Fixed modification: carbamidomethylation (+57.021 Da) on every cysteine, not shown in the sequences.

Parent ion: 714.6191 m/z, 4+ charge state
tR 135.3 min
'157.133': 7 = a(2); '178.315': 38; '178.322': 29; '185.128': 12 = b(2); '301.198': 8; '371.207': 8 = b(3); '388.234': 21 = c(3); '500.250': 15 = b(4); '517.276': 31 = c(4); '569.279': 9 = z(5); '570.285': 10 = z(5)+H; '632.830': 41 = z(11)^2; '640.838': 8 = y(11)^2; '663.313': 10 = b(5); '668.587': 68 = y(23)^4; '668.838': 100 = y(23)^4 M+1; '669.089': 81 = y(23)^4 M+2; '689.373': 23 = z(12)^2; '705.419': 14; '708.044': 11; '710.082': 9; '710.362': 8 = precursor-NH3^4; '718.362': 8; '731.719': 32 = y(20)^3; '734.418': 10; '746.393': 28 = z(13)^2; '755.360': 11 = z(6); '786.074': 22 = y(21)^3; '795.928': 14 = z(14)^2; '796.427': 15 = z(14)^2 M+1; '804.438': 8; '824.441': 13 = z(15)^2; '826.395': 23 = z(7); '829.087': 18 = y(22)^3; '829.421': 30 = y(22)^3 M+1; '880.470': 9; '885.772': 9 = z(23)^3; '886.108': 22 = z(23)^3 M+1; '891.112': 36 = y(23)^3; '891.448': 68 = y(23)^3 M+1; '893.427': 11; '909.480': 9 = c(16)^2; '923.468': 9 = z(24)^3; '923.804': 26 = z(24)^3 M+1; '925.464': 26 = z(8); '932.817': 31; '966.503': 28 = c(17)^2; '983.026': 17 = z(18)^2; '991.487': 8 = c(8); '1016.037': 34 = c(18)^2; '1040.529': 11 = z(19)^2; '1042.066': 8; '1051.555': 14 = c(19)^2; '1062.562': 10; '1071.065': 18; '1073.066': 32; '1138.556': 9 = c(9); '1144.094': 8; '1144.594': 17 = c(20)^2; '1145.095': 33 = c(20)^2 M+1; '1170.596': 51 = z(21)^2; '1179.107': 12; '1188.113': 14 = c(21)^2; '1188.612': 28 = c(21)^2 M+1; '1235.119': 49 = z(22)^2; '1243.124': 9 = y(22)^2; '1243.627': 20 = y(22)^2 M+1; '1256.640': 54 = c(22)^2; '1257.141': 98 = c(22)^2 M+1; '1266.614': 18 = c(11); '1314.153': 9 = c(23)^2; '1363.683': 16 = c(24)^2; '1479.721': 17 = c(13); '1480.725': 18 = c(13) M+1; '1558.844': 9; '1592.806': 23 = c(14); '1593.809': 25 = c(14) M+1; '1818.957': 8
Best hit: AIWEYPDVFAGVNLKPNVAWSHDVK - 99%
Calculated monoisotopic mass: 2854.4442 Da
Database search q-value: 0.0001
Observed mass: 2854.447 Da
Residues the ladder does not order: K15-P16

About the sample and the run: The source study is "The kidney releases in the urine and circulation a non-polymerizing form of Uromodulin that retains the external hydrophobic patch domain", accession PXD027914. Sample conditions: organism: Homo sapiens; method: Orbitrap Fusion Lumos, trypsin digest, EThcD. Digested with trypsin. Peptides were fragmented with EThcD.